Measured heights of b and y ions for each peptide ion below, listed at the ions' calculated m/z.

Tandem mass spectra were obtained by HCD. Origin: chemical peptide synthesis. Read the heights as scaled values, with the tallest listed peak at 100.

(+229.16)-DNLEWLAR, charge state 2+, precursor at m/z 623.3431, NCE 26
(701.367,100) "b4+"; (175.119,76) "y1+"; (545.319,66) "y4+"; (887.446,56) "b5+"; (1071.567,41) "b7+"; (1000.530,36) "b6+"; (345.197,33) "b1+"; (901.489,31) "y7+"; (572.324,13) "b3+"; (459.240,10) "b2+";
(674.362,9) "y5+"; (246.156,6) "y2+"; (787.446,6) "y6+"; (359.240,4) "y3+"

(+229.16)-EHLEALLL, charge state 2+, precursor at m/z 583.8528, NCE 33
(405.221,100) "b5++"; (369.703,24) "b4++"; (461.763,13) "b6++"; (809.435,9) "b5+"; (922.520,6) "b6+"; (245.186,5) "y2+"; (496.272,5) "b2+"; (738.398,3) "b4+"; (609.356,2) "b3+"; (518.305,1) "b7++"

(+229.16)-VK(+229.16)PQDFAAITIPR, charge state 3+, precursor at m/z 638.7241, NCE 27
(513.821,100) "b5++"; (343.752,35) "b2++"; (888.530,25) "y8+"; (622.874,22) "b7++"; (658.392,21) "b8++"; (587.355,14) "b6++"; (765.458,13) "b10++"; (670.425,10) "y6+"; (714.934,10) "b9++"; (329.239,8) "b1+";
(272.172,7) "y2+"; (599.388,7) "y5+"; (793.467,7) "y12++"; (456.308,6) "b4++"; (486.303,6) "y4+"; (741.462,6) "y7+"; (1228.668,6) "y11+"; (614.838,5) "y11++"; (175.119,4) "y1+"; (686.497,4) "b2+";
(870.527,3) "b12++"; (385.256,2) "y3+"; (822.000,1) "b11++"

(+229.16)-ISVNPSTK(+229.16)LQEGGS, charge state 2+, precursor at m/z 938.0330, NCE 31
(643.398,100) "b4+"; (828.490,85) "b11++"; (343.254,61) "b1+"; (763.969,46) "b10++"; (1232.668,37) "y10+"; (529.355,36) "b3+"; (885.512,36) "b13++"; (699.940,35) "b9++"; (430.286,31) "b2+"; (857.001,22) "b12++";
(1346.711,18) "y11+"; (1532.812,13) "y13+"; (928.530,11) "b7+"; (947.536,9) "y7+"; (827.482,5) "b6+"; (477.194,4) "y5+"; (1048.584,4) "y8+"; (1135.616,4) "y9+"; (1285.788,4) "b8+"

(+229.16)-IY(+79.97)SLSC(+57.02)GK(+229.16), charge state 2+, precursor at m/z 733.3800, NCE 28
(343.254,100) "b1+"; (680.360,76) "y4+"; (1123.506,64) "y7+"; (433.297,58) "y2+"; (593.328,54) "y3+"; (376.276,40) "y1+"; (786.400,38) "b4+"; (586.284,34) "b2+"; (880.476,34) "y6+"; (793.444,24) "y5+";
(673.316,20) "b3+"; (873.432,17) "b5+"; (1090.484,16) "b7+"